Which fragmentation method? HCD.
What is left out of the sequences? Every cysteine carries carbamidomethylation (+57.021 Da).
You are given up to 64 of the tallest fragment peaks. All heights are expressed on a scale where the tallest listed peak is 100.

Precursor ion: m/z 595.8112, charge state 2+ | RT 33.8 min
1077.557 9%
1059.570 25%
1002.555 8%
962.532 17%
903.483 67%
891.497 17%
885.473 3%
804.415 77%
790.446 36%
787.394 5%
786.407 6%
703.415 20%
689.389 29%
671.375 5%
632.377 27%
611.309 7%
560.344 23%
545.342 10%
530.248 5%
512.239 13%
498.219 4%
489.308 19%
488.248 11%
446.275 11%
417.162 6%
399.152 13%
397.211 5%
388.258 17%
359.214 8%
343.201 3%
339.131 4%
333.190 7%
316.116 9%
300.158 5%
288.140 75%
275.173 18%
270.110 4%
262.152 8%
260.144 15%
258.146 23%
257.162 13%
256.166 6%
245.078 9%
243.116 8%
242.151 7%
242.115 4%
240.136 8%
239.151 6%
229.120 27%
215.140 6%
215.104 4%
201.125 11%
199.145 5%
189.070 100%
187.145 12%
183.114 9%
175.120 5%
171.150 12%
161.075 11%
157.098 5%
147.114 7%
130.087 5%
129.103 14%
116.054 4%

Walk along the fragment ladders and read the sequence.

The precursor, m/z 595.8112 with charge state 2+, has neutral mass 1189.608 Da.

y ions in order from the C-terminus, measured from water plus a proton (19.018):
y1 147.114: +128.096 = K
y2 275.173: +128.059 = Q
y3 388.258: +113.085 = L/I
y4 489.308: +101.050 = T
y5 560.344: +71.036 = A
y6 689.389: +129.045 = E
y7 804.415: +115.026 = D
y8 903.483: +99.068 = V
y9 1002.555: +99.072 = V
y10 1059.570: +57.015 = G
End of the y ladder to MH+: 131.05 = M

Stepping through the b ions from the N-terminus, beginning from a proton (1.007):
b2 189.070: +188.063 = possibly G + M, or S + T
b3 288.140: +99.070 = V

Matched peptide: MGVVDEATLQK. Calculated mass: 1189.601 Da. The ladders do not distinguish L from I.

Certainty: near certain, 99%
Ions assigned: y1+ = 147.114, y2+ = 275.173, y3+ = 388.258, y4+ = 489.308, y5+ = 560.344, y6+ = 689.389, y7+ = 804.415, y8+ = 903.483, y9+ = 1002.555, y10+ = 1059.570, b2+ = 189.070, b3+ = 288.140, y1-H2O+ = 129.103, y1-NH3+ = 130.087, y2-H2O+ = 257.162, y2-NH3+ = 258.146, y6-H2O+ = 671.375, y7-H2O+ = 786.407, y7-NH3+ = 787.394, y8-H2O+ = 885.473, a2+ = 161.075, a3+ = 260.144, internal-GV = 157.098, internal-VV-CO = 171.150, internal-TL-CO = 187.145, internal-VV = 199.145, internal-VD = 215.104, internal-TL = 215.140, internal-LQ = 242.151, internal-DE = 245.078, internal-GVV = 256.166, internal-DEA = 316.116, internal-TLQ = 343.201, internal-DEAT = 417.162